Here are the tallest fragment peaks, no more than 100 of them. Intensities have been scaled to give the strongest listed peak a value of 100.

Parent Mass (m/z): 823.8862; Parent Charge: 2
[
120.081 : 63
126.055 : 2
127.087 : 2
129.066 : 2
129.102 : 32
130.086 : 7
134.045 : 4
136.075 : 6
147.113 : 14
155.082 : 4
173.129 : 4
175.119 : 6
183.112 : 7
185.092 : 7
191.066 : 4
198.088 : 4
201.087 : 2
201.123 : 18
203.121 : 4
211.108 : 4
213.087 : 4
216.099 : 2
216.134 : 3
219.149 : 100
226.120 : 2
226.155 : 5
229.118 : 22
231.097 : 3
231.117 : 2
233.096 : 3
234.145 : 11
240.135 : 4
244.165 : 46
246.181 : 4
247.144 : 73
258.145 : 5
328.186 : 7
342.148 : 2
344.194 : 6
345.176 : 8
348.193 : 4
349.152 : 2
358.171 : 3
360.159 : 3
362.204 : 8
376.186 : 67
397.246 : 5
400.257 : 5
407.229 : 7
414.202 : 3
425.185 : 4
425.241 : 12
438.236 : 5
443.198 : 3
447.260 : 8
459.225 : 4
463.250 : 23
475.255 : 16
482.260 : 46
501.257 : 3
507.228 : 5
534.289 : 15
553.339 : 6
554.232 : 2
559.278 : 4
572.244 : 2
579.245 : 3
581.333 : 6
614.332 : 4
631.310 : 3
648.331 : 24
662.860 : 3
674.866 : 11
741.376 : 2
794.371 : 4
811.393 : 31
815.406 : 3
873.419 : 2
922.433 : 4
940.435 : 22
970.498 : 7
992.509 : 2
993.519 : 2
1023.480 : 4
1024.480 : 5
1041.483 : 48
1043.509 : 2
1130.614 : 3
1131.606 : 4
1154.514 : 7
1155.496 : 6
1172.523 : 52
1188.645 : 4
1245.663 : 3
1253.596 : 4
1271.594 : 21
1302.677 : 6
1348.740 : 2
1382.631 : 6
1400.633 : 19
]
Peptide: FVEVMTEYNATQSK, 0.99
Modified residues: none; Monoisotopic mass: 1645.7658 Da; Bonds covered: 12 of 13; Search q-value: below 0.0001; Measured neutral mass: 1645.758 Da
Labelled peaks: 120.081 -> Imm-F, 129.102 -> y1-H2O, 130.086 -> y1-NH3, 136.075 -> Imm-Y, 147.113 -> y1, 198.088 -> int QS-H2O, 201.123 -> int VE-CO, 203.121 -> int VM-CO, 211.108 -> int VE-H2O, 213.087 -> int TE-H2O, 216.099 -> int QS, 216.134 -> y2-H2O, 219.149 -> a2, 229.118 -> int VE, 231.097 -> int TE, 231.117 -> int VM, 233.096 -> int MT, 234.145 -> y2, 247.144 -> b2, 328.186 -> int VEV, 342.148 -> int EVM-H2O, 344.194 -> y3-H2O, 345.176 -> y3-NH3, 348.193 -> a3, 349.152 -> int YNA, 360.159 -> int EVM, 362.204 -> y3, 376.186 -> b3, 447.260 -> a4, 459.225 -> int VEVM, 463.250 -> y4, 475.255 -> b4, 534.289 -> y5, 631.310 -> y6-NH3, 648.331 -> y6, 794.371 -> y7-NH3, 811.393 -> y7, 922.433 -> y8-H2O, 940.435 -> y8, 1023.480 -> y9-H2O, 1041.483 -> y9, 1154.514 -> y10-H2O, 1155.496 -> y10-NH3, 1172.523 -> y10, 1271.594 -> y11, 1382.631 -> y12-H2O, 1400.633 -> y12

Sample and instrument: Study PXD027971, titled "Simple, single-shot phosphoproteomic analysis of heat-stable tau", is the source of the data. The study's record names Macaca mulatta and Rattus norvegicus. The study develops an antibody-free, single-shot LC-MS/MS method to profile phosphorylation across the whole heat-stable tau protein, first in young versus aged rat frontal cortex and then in rhesus macaque prefrontal cortex. Macaques of different ages, young (<18 years) and aged (>18 years), including an aged animal with known low tau phosphorylation, were analysed. Each sample was run as total lysate and after TiO2 phosphopeptide enrichment, using either DTT or TCEP reduction. Sample details: material: dorsolateral prefrontal cortex; time: 25.3 years of age; age group: aged; extract: heat-stable fraction, total lysate (unenriched). The peptides result from digestion with trypsin. For these measurements the instrument was Q Exactive.